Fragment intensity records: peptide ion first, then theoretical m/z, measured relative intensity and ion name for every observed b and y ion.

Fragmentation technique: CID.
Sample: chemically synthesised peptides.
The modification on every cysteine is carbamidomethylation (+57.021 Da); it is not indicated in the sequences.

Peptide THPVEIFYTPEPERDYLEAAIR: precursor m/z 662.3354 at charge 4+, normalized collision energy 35
779.8966(1.00)[y13^2+] 520.2668(0.43)[y13^3+] 544.7742(0.41)[b9^2+] 911.9521(0.18)[y15^2+] 830.4205(0.18)[y14^2+]
494.2504(0.14)[b8^2+] 553.9494(0.13)[y14^3+] 824.4301(0.10)[b7] 824.7409(0.10)[b21^3+] 1088.5411(0.09)[b9]
677.3617(0.08)[b6] 987.4935(0.07)[b8] 239.1139(0.07)[b2] 608.3038(0.06)[y15^3+] 559.3198(0.05)[y5]
731.3702(0.05)[y12^2+] 739.6882(0.04)[b18^3+] 430.2773(0.04)[y4] 412.5508(0.04)[y10^3+] 412.7187(0.04)[b7^2+]
803.4092(0.04)[y20^3+] 564.2776(0.03)[b5] 696.6740(0.03)[b17^3+] 666.8489(0.02)[y11^2+] 359.2401(0.02)[y3]
672.4039(0.02)[y6] 618.3226(0.02)[y10^2+] 444.9017(0.02)[y11^3+] 787.0462(0.02)[b20^3+] 1044.5073(0.02)[b17^2+]
763.3672(0.02)[b19^3+] 566.2825(0.02)[b14^3+] 835.4672(0.01)[y7] 288.2030(0.01)[y2] 369.5366(0.01)[y9^3+]
706.3483(0.01)[b12^2+] 593.3006(0.01)[b10^2+] 435.2350(0.01)[b4] 848.9201(0.01)[b14^2+] 849.0956(0.01)[y21^3+]
950.4942(0.01)[y8] 770.8696(0.01)[b13^2+] 771.0583(0.01)[y19^3+] 336.1666(0.01)[b3] 418.2372(0.01)[y7^2+]
280.1635(0.01)[y5^2+] 215.6423(0.01)[y4^2+] 1106.5497(0.01)[y18^2+] 1106.5953(0.01)[y9] 218.1212(0.01)[b4^2+]
1314.6365(0.01)[b11] 1144.5471(0.01)[b19^2+] 657.3267(0.01)[y16^3+] 1185.5939(0.01)[b10] 1558.7860(0.01)[y13]

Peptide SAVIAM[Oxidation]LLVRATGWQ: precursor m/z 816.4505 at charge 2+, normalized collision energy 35
743.4160(1.00)[b14^2+] 1242.7239(0.27)[b12] 1141.6761(0.17)[b11] 621.8655(0.16)[b12^2+] 772.9345(0.15)[y14^2+]
718.3631(0.10)[y6] 702.3855(0.09)[b7] 1299.7454(0.09)[b13] 650.3763(0.09)[b13^2+] 491.2249(0.08)[y4]
1070.6390(0.06)[b10] 737.4160(0.05)[y13^2+] 390.1772(0.05)[y3] 535.8232(0.05)[b10^2+] 914.5380(0.04)[b9]
571.3417(0.04)[b11^2+] 333.1557(0.03)[y2] 1485.8246(0.03)[b14] 562.2620(0.03)[y5] 930.5156(0.02)[y8]
589.3014(0.02)[b6] 442.2660(0.01)[b5] 631.3397(0.01)[y11^2+] 817.4315(0.01)[y7] 522.3035(0.01)[y9^2+]
1374.7562(0.01)[y12] 1473.8246(0.01)[y13] 1043.5996(0.01)[y9] 1261.6721(0.01)[y11] 409.2194(0.01)[y7^2+]
258.1448(0.01)[b3] 1190.6350(0.01)[y10]

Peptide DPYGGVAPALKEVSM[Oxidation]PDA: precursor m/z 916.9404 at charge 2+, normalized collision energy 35
1173.5820(1.00)[y11] 1531.7461(0.96)[b15] 660.2988(0.79)[b7] 1244.6191(0.50)[y12] 766.3767(0.38)[b15^2+]
1297.6787(0.36)[b13] 872.4166(0.35)[b17^2+] 302.1347(0.35)[y3] 589.2617(0.30)[b6] 1005.4921(0.17)[y9]
941.4727(0.16)[b10] 828.3887(0.15)[b9] 892.4081(0.14)[y8] 859.4269(0.12)[y17^2+] 1384.7107(0.11)[b14]
757.3515(0.10)[b8] 810.9005(0.08)[y16^2+] 536.2021(0.07)[y5] 1457.7305(0.06)[y15] 449.1701(0.06)[y4]
1198.6102(0.06)[b12] 1400.7090(0.05)[y14] 814.9031(0.05)[b16^2+] 490.1932(0.05)[b5] 1069.5676(0.04)[b11]
764.3131(0.04)[y7] 1343.6875(0.03)[y13] 729.3689(0.03)[y15^2+] 1076.5293(0.03)[y10] 635.2705(0.02)[y6]
376.1503(0.02)[b3] 622.8132(0.02)[y12^2+] 433.1718(0.02)[b4] 692.8590(0.01)[b14^2+] 649.3430(0.01)[b13^2+]
587.2946(0.01)[y11^2+] 1620.7938(0.01)[y16] 672.3474(0.01)[y13^2+] 503.2497(0.01)[y9^2+] 1628.7988(0.01)[b16]
535.2875(0.01)[b11^2+]

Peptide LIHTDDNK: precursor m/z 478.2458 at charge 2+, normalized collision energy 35
491.2096(1.00)[y4] 261.1557(0.90)[y2] 695.3359(0.84)[b6] 465.2820(0.44)[b4] 809.3788(0.25)[b7]
421.7038(0.18)[y7^2+] 592.2573(0.07)[y5] 147.1128(0.06)[y1] 376.1827(0.05)[y3] 580.3090(0.04)[b5]
227.1754(0.03)[b2] 365.1617(0.03)[y6^2+] 364.2343(0.02)[b3] 405.1931(0.01)[b7^2+] 296.6323(0.01)[y5^2+]
290.6581(0.01)[b5^2+] 842.4003(0.01)[y7] 729.3162(0.01)[y6] 233.1446(0.01)[b4^2+] 246.1084(0.01)[y4^2+]
348.1716(0.01)[b6^2+]

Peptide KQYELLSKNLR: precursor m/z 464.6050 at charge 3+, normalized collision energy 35
632.3564(1.00)[y10^2+] 568.3271(0.64)[y9^2+] 617.3729(0.55)[y5] 422.2742(0.47)[y7^2+] 402.2459(0.35)[y3]
309.1901(0.18)[y5^2+] 530.3409(0.17)[y4] 662.3508(0.16)[b5] 549.2667(0.10)[b4] 730.4570(0.10)[y6]
365.7321(0.09)[y6^2+] 775.4349(0.06)[b6] 486.7955(0.05)[y8^2+] 843.5411(0.04)[y7] 265.6741(0.04)[y4^2+]
257.1608(0.04)[b2] 288.2030(0.03)[y2] 175.1190(0.03)[y1] 862.4669(0.03)[b7] 972.5837(0.03)[y8]
275.1370(0.01)[b4^2+] 431.7371(0.01)[b7^2+] 552.8060(0.01)[b9^2+] 420.2242(0.01)[b3] 609.3481(0.01)[b10^2+]
201.6266(0.01)[y3^2+] 388.2211(0.01)[b6^2+] 495.7846(0.01)[b8^2+] 990.5618(0.01)[b8] 129.0840(0.01)[b2^2+]
1135.6470(0.01)[y9] 331.6790(0.01)[b5^2+]

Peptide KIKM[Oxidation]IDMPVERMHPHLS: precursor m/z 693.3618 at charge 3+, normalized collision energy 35
813.4199(1.00)[b13^2+] 667.3288(0.73)[y11^2+] 745.4277(0.41)[b6] 781.3843(0.39)[y13^2+] 975.4915(0.32)[y16^2+]
453.2456(0.28)[y4] 918.9495(0.26)[y15^2+] 930.4757(0.25)[b15^2+] 590.3045(0.22)[y5] 679.3702(0.19)[b11^2+]
601.8086(0.17)[y10^2+] 630.4008(0.11)[b5] 553.2822(0.10)[y9^2+] 973.5209(0.07)[b8] 517.3167(0.07)[b4]
877.4461(0.07)[y7] 744.8904(0.06)[b12^2+] 356.1928(0.06)[y3] 876.4681(0.06)[b7] 242.1863(0.05)[b2]
503.7480(0.05)[y8^2+] 721.3450(0.04)[y6] 373.2175(0.03)[b6^2+] 1006.4887(0.03)[y8] 1105.5571(0.03)[y9]
1072.5894(0.03)[b9] 219.1339(0.03)[y2] 487.2641(0.03)[b8^2+] 1202.6099(0.03)[y10] 724.8423(0.02)[y12^2+]
370.2813(0.02)[b3] 227.1264(0.02)[y4^2+] 438.7377(0.02)[b7^2+] 1201.6320(0.02)[b10] 439.2267(0.02)[y7^2+]
259.1620(0.01)[b4^2+] 1333.6504(0.01)[y11] 361.1761(0.01)[y6^2+] 1488.7736(0.01)[b12] 1448.6774(0.01)[y12]